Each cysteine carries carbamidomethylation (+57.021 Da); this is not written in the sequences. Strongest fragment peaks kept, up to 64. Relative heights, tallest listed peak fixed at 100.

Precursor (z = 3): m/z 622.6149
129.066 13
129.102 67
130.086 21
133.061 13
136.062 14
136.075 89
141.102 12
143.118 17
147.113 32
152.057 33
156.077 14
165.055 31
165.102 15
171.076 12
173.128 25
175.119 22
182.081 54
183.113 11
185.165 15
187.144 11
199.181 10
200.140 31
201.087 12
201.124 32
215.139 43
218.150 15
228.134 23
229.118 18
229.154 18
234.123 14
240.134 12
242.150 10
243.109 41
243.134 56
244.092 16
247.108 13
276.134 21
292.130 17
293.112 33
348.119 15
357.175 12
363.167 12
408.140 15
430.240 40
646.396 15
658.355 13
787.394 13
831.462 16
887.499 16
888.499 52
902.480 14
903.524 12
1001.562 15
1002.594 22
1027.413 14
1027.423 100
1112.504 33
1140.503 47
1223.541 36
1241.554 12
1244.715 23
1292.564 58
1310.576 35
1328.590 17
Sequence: FQSSHHSTDITSLDQY
Conf.: fairly confident, 90%
PTMs: none
Formula: C80H116N22O30
Calculated monoisotopic mass: 1864.8228 Da
Share of listed intensity explained: 31%
Cleavages seen: 7 of 15
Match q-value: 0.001
Organism: Mus musculus
Observed mass: 1864.823 Da
Specificity: one end was not made by the enzyme
Order not fixed by the main ion series: F1-Q2, S4-D9, L13-Q15
Peak identities:
129.066 13 unassigned
129.102 67 unassigned
130.086 21 unassigned
133.061 13 unassigned
136.062 14 unassigned
136.075 89 imm(Y)
141.102 12 unassigned
143.118 17 unassigned
147.113 32 unassigned
152.057 33 unassigned
156.077 14 unassigned
165.055 31 unassigned
165.102 15 unassigned
171.076 12 unassigned
173.128 25 unassigned
175.119 22 unassigned
182.081 54 y(1)
183.113 11 unassigned
185.165 15 unassigned
187.144 11 unassigned
199.181 10 unassigned
200.140 31 unassigned
201.087 12 unassigned
201.124 32 unassigned
215.139 43 unassigned
218.150 15 unassigned
228.134 23 unassigned
229.118 18 unassigned
229.154 18 unassigned
234.123 14 unassigned
240.134 12 unassigned
242.150 10 unassigned
243.109 41 unassigned
243.134 56 unassigned
244.092 16 unassigned
247.108 13 unassigned
276.134 21 b(2)
292.130 17 y(2)-H2O
293.112 33 y(2)-NH3
348.119 15 unassigned
357.175 12 internal-LDQ
363.167 12 b(3)
408.140 15 y(3)-NH3
430.240 40 unassigned
646.396 15 unassigned
658.355 13 unassigned
787.394 13 unassigned
831.462 16 unassigned
887.499 16 unassigned
888.499 52 unassigned
902.480 14 unassigned
903.524 12 unassigned
1001.562 15 unassigned
1002.594 22 unassigned
1027.413 14 unassigned
1027.423 100 b(9)
1112.504 33 unassigned
1140.503 47 b(10)
1223.541 36 b(11)-H2O
1241.554 12 b(11)
1244.715 23 unassigned
1292.564 58 unassigned
1310.576 35 b(12)-H2O
1328.590 17 b(12)

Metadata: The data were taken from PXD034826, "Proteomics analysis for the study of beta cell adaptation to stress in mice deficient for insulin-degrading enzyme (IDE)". Taxonomy: Mus musculus. Conditions of this sample: strain: NOD; material: pancreatic islets. Digestion of the proteins employed trypsin. The experiment used timsTOF as its mass spectrometer. Note that fragments of known charge are reported as if singly charged.